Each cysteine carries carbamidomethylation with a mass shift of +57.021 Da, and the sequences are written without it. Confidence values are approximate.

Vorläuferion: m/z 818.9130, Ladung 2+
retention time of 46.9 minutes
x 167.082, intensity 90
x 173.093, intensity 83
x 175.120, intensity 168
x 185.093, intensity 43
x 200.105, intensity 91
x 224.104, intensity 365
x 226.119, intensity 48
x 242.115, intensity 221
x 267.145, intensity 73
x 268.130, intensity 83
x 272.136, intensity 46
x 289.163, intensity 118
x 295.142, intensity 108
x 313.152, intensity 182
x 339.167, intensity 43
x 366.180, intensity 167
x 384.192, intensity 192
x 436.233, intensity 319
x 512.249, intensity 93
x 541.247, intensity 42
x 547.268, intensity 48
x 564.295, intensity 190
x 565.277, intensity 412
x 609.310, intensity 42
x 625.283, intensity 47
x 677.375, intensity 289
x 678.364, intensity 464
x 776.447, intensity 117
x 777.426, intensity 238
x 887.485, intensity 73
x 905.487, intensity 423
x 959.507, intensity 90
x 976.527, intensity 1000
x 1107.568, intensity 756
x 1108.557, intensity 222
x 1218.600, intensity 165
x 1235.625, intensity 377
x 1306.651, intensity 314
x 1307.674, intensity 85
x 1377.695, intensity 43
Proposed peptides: {"GTTAAQMAQ[Deamidated]VLQFNR": "uncertain, 50%", "GTTAAQMAQVLQ[Deamidated]FNR": "uncertain, 45%"}
From protein: Serpin B10 (SERPINB10, P48595)
Protein positions: 48-62
Protein's organism: Homo sapiens
Observed mass: 1635.811 Da
Labelled peaks (best match): TA internal 173.093, y1 175.120, AQ internal 200.105, b3-H2O 242.115, y2-NH3 272.136, y2 289.163, b4-H2O 313.152, b5-H2O 384.192, y3 436.233, b6-H2O 512.249, y4-NH3 547.268, y4 564.295, y5 677.375, y6 776.447, y7 905.487, y8-NH3 959.507, y8 976.527, y9 1107.568, y10-NH3 1218.600, y10 1235.625, y11 1306.651, y12 1377.695

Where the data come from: Species: Homo sapiens. The peptides result from digestion with trypsin. Fragmentation method: HCD.